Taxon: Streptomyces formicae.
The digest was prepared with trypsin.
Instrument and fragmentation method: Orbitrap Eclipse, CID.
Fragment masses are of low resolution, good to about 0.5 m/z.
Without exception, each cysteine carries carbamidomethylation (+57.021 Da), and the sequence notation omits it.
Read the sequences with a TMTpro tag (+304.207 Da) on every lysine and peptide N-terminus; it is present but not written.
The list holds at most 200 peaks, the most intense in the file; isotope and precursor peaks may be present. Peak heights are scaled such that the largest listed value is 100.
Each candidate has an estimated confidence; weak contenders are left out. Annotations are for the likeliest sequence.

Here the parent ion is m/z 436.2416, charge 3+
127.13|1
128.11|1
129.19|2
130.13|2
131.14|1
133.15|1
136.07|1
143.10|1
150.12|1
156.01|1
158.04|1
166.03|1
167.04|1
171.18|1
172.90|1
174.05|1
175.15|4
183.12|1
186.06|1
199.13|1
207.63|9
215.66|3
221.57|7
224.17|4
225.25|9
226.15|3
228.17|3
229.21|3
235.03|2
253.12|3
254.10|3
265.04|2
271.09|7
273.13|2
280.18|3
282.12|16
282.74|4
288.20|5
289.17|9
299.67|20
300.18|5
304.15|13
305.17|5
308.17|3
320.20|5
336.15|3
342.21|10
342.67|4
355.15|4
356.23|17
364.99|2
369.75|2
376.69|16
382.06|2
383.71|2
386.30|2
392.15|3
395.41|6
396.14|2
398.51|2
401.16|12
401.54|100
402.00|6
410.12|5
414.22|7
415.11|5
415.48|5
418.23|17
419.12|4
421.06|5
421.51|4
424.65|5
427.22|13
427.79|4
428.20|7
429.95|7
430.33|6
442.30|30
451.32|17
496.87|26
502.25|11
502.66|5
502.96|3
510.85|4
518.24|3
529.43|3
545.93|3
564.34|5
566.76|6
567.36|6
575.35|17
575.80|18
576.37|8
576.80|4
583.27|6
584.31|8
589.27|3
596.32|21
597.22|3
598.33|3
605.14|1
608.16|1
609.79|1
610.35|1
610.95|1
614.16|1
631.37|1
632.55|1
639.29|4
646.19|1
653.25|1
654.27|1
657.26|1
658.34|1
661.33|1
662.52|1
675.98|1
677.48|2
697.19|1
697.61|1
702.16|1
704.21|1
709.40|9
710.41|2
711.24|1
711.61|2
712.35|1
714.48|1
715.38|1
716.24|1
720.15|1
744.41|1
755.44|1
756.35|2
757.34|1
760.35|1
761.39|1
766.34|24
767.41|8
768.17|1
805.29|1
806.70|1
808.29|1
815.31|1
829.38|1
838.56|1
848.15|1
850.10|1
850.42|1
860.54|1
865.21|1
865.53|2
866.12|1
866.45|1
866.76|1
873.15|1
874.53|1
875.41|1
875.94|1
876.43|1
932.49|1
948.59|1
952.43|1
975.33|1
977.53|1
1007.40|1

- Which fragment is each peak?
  [(175.15, "y1"), (304.15, "y2"), (596.32, "y4"), (709.40, "y5"), (355.15, "y5 2+"), (766.34, "y6"), (383.71, "y6 2+"), (865.53, "y7"), (442.30, "b1"), (299.67, "b3 2+"), (356.23, "b4 2+"), (502.25, "b6 2+"), (597.22, "y4 M+1"), (710.41, "y5 M+1"), (767.41, "y6 M+1")]

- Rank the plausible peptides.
  HVGLYEER (99%)

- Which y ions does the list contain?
  y1, y2, y4, y5, y6 and y7.

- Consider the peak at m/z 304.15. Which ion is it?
  The signal at m/z 304.15 is annotated y2: the last 2 residues (ER), charge 1+.

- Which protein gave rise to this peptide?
  ABC transporter ATP-binding protein (J4032_36230, A0ABY3X4E3), residues 118 to 125; the same sequence is also encoded elsewhere (other genes: 1).

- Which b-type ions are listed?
  b1, b3, b4 and b6.